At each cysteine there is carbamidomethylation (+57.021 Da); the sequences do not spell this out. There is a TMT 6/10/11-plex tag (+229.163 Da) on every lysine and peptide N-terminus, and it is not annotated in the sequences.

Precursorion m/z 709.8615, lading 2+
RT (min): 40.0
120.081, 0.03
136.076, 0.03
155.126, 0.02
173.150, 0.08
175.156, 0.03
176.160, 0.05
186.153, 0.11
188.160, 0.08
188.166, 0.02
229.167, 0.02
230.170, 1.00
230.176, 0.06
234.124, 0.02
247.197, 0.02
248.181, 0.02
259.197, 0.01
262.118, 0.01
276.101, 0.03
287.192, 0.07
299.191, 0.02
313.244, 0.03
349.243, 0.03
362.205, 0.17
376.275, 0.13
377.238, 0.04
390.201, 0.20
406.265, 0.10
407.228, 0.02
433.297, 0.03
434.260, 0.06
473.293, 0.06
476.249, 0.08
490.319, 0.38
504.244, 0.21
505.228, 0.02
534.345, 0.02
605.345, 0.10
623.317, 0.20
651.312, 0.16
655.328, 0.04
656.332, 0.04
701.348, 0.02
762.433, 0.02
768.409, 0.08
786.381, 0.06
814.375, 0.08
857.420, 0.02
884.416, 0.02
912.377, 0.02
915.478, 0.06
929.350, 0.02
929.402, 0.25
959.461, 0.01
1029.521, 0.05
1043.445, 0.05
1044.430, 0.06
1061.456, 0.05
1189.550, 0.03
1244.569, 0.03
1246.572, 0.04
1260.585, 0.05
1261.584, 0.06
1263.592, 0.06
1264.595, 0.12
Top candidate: CNFYDNK
Probability: 99%
Alternative assignments: nothing close
PTMs: only the fixed ones
Chemical formula: C57[13C]8H97N13[15N]2O18S
Matched intensity: 67%
Bonds covered: 6 of 6
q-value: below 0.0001
Measured neutral mass: 1417.708 Da
Fragment assignments:
120.081, 0.03 (imm F)
136.076, 0.03 (imm Y)
155.126, 0.02 (?)
173.150, 0.08 (?)
175.156, 0.03 (?)
176.160, 0.05 (?)
186.153, 0.11 (?)
188.160, 0.08 (?)
188.166, 0.02 (?)
229.167, 0.02 (?)
230.170, 1.00 (whole tag)
230.176, 0.06 (?)
234.124, 0.02 (int(NF-CO))
247.197, 0.02 (?)
248.181, 0.02 (?)
259.197, 0.01 (?)
262.118, 0.01 (int(NF))
276.101, 0.03 (?)
287.192, 0.07 (?)
299.191, 0.02 (?)
313.244, 0.03 (?)
349.243, 0.03 (?)
362.205, 0.17 (a1)
376.275, 0.13 (y1)
377.238, 0.04 (?)
390.201, 0.20 (b1)
406.265, 0.10 (?)
407.228, 0.02 (?)
433.297, 0.03 (?)
434.260, 0.06 (?)
473.293, 0.06 (y2-NH3)
476.249, 0.08 (a2)
490.319, 0.38 (y2)
504.244, 0.21 (b2)
505.228, 0.02 (?)
534.345, 0.02 (?)
605.345, 0.10 (y3)
623.317, 0.20 (a3)
651.312, 0.16 (b3)
655.328, 0.04 (?)
656.332, 0.04 (?)
701.348, 0.02 (parent-NH3++)
762.433, 0.02 (?)
768.409, 0.08 (y4)
786.381, 0.06 (a4)
814.375, 0.08 (b4)
857.420, 0.02 (?)
884.416, 0.02 (?)
912.377, 0.02 (b5-NH3)
915.478, 0.06 (y5)
929.350, 0.02 (?)
929.402, 0.25 (b5)
959.461, 0.01 (?)
1029.521, 0.05 (y6)
1043.445, 0.05 (b6)
1044.430, 0.06 (?)
1061.456, 0.05 (?)
1189.550, 0.03 (?)
1244.569, 0.03 (?)
1246.572, 0.04 (?)
1260.585, 0.05 (?)
1261.584, 0.06 (?)
1263.592, 0.06 (?)
1264.595, 0.12 (?)

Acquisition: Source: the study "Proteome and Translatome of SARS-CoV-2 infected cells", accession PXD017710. Species sampled: Homo sapiens. The sample: run type: fraction series; material: cells; fraction: 4. Cleavage enzyme: trypsin. The peptide ions were fragmented by HCD; the mass spectrometer was Q Exactive HF.